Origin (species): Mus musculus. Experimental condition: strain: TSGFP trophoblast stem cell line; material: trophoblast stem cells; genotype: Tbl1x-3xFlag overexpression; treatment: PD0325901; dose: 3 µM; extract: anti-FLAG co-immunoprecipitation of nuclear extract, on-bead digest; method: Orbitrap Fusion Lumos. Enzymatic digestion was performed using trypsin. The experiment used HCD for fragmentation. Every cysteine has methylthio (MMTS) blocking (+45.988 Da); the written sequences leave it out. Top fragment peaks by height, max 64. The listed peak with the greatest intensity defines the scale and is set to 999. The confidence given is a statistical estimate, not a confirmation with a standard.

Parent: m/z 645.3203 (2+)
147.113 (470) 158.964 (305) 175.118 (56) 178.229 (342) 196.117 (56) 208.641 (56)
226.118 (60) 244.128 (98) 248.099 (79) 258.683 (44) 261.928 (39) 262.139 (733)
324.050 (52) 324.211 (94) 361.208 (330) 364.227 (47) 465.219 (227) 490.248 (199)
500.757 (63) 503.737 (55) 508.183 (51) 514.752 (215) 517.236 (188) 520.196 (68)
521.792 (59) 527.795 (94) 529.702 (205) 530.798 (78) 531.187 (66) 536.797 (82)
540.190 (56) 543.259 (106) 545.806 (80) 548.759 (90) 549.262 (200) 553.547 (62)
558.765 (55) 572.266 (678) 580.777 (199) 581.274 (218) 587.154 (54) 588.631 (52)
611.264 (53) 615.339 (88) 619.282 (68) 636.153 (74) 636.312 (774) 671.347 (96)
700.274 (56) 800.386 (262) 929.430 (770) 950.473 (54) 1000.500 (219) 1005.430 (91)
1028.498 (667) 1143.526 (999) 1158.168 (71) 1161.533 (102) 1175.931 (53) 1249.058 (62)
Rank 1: KRQEEEEVDK
Match confidence: secure
Modifications: none
Monoisotopic mass: 1288.6259 Da
Explained intensity: 65%
Protein: G protein pathway suppressor 2 (Gps2, Q921N8)
Location: 29-38
Precursor neutral mass: 1288.626 Da
Stretches of unproven order: Q3-E5
Fragment matches: 1143.526 = b9, 636.312 = parent-H2O++, 929.430 = b7, 262.139 = y2, 572.266 = b9++, 1028.498 = b8, 147.113 = y1, 361.208 = y3, 800.386 = b6, 465.219 = b7++, 1000.500 = a8, 581.274 = y9++, 514.752 = b8++, 490.248 = y4, 1161.533 = y9, 244.128 = y2-H2O, 671.347 = b5, 1005.430 = y8